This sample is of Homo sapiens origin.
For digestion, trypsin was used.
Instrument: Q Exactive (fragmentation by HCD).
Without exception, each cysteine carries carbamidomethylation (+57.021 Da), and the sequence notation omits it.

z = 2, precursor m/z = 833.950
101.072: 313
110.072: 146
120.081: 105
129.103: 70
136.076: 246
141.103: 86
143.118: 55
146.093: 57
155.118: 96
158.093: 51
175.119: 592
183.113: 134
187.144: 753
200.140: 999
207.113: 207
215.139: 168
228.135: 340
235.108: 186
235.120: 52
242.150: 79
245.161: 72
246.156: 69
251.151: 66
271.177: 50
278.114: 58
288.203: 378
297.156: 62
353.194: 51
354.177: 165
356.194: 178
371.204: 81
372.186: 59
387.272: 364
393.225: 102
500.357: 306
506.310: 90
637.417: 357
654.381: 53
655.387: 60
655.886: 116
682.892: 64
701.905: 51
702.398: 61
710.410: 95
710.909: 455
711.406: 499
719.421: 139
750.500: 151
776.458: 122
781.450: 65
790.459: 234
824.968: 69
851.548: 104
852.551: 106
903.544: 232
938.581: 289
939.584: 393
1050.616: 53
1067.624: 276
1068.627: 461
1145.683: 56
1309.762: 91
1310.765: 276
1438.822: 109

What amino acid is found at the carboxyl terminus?
The residue is arginine (R).

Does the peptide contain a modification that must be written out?
Yes, it carries a diglycine remnant of ubiquitin on K6.

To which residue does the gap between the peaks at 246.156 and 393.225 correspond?
The observed gap, 147.069, agrees with the residue mass of phenylalanine (F), 147.068.

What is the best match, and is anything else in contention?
{"AYADTK[+114.0429]LANVLFAR": 0.99}

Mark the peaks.
175.119: y1 | 246.156: y2 | 393.225: y3 | 506.310: y4 | 719.421: y6 | 790.459: y7 | 903.544: y8 | 1145.683: y9 | 235.108: b2 | 158.093: y1-NH3 | 702.398: y6-NH3 | 207.113: a2 | 120.081: F immonium | 136.076: Y immonium

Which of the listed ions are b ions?
b2.

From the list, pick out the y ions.
y1, y2, y3, y4, y6, y7, y8 and y9.

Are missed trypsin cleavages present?
The peptide contains none.

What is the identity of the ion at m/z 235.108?
That peak, m/z 235.108, is b2: the first 2 residues (AY), charge 1+.